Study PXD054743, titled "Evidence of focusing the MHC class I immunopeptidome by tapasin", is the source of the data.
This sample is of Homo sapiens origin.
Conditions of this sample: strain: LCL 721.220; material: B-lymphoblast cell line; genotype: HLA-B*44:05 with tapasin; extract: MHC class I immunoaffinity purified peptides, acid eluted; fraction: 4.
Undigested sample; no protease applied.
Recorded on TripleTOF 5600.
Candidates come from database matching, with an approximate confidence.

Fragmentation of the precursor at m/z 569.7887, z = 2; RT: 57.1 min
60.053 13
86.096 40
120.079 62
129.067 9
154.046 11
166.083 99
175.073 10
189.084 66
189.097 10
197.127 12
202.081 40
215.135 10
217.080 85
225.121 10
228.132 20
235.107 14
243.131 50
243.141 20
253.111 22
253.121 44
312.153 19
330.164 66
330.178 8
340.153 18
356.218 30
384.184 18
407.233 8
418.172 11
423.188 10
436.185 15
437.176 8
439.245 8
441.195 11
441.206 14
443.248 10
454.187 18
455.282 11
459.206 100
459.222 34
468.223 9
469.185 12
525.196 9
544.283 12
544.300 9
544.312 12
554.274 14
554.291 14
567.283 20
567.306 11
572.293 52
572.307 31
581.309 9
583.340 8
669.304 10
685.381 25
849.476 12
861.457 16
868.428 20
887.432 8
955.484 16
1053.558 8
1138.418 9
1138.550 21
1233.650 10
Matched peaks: 166.083 (y1+), 253.121 (y2+), 340.153 (y3+), 454.187 (y4+), 567.283 (y5+), 217.080 (b2+), 330.164 (b3+), 459.206 (b4+), 572.293 (b5+), 685.381 (b6+), 235.107 (y2-H2O+), 436.185 (y4-H2O+), 312.153 (b3-H2O+), 441.195 (b4-H2O+), 554.274 (b5-H2O+), 868.428 (b8-H2O+), 955.484 (b9-H2O+), 189.084 (a2+), 544.300 (a5+), 202.081 (int NS), 225.121 (int EL-H2O), 228.132 (int IN), 243.131 (int EL), 356.218 (int LEI), 86.096 (imm(L/I)), 120.079 (imm(F))
ID: SELEIINSSF [secure]
Modified residues: none
Molecular formula: C50H79N11O19
Monoisotopic mass: 1137.5554 Da
Intensity explained: 67%
Backbone bonds with an ion: 8 of 9
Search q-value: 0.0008
Source protein: Centromere protein F (CENPF, P49454)
Position in protein: 2409-2418
Residues the ladder does not order: S1-E2